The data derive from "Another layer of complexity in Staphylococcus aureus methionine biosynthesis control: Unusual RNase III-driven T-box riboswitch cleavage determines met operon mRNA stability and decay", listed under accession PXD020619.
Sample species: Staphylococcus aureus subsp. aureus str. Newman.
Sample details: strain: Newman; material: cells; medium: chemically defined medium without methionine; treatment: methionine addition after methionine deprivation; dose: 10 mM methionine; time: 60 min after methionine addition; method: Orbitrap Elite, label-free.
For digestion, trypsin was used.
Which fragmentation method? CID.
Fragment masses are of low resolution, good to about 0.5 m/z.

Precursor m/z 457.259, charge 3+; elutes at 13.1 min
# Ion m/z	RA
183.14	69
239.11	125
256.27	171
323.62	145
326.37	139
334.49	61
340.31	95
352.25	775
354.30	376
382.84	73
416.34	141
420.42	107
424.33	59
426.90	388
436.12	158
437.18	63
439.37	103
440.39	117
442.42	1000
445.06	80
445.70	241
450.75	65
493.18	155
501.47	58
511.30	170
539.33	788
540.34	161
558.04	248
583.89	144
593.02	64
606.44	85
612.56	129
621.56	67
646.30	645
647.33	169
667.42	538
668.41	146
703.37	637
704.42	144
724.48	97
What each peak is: b2-NH3 239.11; b2 256.27; y5++ 352.25; b7++ 382.84; y6++ 416.34; y10+++ 424.33; b8++ 439.37; b4 440.39; y3 493.18; b5 539.33; b5 M+1 540.34; y9++ 558.04; y4 606.44; b10++ 612.56; b6 667.42; b6 M+1 668.41; y5 703.37; y5 M+1 704.42
Proposed peptide: VRPSVKPIC(cam)E(cam)K 50% or VRPSVKPIC(cam)EK(cam) 20% or other 30%